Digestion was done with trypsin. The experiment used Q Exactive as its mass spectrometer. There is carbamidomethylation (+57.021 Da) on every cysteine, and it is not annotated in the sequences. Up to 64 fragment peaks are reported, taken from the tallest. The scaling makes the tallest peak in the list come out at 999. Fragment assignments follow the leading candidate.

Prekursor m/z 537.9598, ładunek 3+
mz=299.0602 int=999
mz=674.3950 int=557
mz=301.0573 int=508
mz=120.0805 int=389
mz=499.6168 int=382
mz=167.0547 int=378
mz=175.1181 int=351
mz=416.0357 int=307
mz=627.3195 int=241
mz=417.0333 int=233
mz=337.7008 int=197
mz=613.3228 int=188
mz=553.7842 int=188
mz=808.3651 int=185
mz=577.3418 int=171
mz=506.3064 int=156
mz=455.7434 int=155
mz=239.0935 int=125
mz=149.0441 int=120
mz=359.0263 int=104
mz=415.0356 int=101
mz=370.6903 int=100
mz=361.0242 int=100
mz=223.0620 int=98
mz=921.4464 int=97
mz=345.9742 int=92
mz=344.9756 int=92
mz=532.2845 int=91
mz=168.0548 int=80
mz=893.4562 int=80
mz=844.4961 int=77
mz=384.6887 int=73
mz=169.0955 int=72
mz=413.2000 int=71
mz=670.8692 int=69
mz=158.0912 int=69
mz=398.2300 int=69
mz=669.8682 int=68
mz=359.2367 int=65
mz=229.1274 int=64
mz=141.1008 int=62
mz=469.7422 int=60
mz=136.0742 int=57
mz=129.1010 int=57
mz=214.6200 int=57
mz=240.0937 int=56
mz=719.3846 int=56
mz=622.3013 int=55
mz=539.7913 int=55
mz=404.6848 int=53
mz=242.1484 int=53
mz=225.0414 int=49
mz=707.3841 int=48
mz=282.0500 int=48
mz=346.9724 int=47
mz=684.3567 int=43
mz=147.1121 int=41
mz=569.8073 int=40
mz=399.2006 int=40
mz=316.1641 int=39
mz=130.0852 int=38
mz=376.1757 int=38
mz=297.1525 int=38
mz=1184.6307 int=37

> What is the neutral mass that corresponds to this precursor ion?
First m/z − 1.00728, then × 3: 1610.858 Da.

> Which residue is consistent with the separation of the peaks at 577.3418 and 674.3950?
Observed 97.0532, residue mass 97.0528, matched to proline (P).

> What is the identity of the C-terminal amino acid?
Arginine [R].

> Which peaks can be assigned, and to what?
mz,ion
674.3950,y6
120.0805,immonium F
499.6168,y13³⁺
175.1181,y1
627.3195,b11²⁺
337.7008,y6²⁺
553.7842,b10²⁺
808.3651,b7-NH3
577.3418,y5
506.3064,y4
921.4464,b8-NH3
532.2845,prec-NH3³⁺
844.4961,y8
384.6887,b6²⁺
413.2000,b7²⁺
670.8692,y12²⁺
158.0912,y1-NH3
359.2367,y3
229.1274,y2-NH3
469.7422,b8²⁺
214.6200,b3²⁺
719.3846,b13²⁺
622.3013,b5-NH3
404.6848,b7-NH3²⁺
316.1641,PAF internal
376.1757,b6-NH3²⁺
1184.6307,y11

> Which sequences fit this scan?
DRRPNEGLPAFIAR
Est. probability: 0.99